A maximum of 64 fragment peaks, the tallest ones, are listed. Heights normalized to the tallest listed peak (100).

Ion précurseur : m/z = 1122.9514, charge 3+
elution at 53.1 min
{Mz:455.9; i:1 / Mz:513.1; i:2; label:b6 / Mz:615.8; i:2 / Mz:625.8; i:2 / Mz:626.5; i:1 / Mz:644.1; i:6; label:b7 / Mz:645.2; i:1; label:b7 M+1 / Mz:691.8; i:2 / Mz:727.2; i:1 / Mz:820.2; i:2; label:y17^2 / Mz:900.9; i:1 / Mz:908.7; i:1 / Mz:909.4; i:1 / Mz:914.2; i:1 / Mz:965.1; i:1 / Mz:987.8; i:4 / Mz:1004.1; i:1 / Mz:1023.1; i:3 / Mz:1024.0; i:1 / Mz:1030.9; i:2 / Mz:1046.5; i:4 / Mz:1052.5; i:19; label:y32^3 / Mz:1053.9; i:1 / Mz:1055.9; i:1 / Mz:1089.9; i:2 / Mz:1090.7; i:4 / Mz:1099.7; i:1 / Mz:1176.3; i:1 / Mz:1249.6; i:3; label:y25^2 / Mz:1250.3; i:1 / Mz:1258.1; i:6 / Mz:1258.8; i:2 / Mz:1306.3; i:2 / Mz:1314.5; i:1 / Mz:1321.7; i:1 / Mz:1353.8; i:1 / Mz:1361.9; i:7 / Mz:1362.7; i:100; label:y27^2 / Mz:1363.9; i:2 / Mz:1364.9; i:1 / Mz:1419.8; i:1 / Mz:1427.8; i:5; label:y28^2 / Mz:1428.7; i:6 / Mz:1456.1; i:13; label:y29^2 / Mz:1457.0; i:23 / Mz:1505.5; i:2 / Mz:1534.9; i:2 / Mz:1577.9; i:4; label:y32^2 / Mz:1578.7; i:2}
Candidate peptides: {"VISGVGMPQFTAIQEVASVARPAGVTVIADGGIR": "90%"}
Elemental formula: C148H248N42O45S
Theoretical neutral mass: 3365.8129 Da
Share of listed intensity explained: 61%
Bonds covered: 6 of 33
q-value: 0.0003
From protein: Inosine-5'-monophosphate dehydrogenase (guaB, B2UQ38)

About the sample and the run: The biological material was derived from Akkermansia muciniphila ATCC BAA-835. Protein cleavage by trypsin. These are CID spectra acquired on LTQ Orbitrap. The fragment scans are low resolution (about ±0.5 m/z).